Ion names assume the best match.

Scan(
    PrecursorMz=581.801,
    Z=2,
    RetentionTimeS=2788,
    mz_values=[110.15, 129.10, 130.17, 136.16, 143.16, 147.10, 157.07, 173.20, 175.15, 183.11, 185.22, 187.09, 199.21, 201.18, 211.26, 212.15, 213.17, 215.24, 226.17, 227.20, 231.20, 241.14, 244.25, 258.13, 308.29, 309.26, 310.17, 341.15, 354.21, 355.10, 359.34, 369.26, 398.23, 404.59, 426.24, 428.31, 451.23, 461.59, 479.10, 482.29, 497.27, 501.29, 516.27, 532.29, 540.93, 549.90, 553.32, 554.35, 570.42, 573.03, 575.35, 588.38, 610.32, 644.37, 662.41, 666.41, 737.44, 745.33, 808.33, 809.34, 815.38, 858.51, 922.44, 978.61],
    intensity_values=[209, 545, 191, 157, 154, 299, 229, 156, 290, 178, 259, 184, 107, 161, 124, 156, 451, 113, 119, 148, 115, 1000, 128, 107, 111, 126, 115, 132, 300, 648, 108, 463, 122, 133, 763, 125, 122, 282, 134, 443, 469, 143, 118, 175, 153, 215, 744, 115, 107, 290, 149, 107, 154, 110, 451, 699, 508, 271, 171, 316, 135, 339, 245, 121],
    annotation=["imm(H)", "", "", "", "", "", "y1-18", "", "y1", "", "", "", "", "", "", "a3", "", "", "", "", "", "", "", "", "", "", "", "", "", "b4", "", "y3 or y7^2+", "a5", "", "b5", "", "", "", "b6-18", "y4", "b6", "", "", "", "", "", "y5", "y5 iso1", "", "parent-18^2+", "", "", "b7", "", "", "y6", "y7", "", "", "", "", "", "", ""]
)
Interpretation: (-17.03)-QGADAALALGHR, 98%
Explained intensity: 40%
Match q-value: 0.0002
Order not shown by the fragments: Q1-D4, L9-H11

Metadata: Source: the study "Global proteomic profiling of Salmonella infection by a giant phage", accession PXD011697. Recorded for this sample: organism: Salmonella enterica serovar Typhimurium; material: cells; medium: M9CA medium with glucose. Proteins were cut into peptides with trypsin. What were the spectra measured on? Orbitrap Fusion Lumos. Fragments were measured at unit resolution, so match them within 0.5 m/z.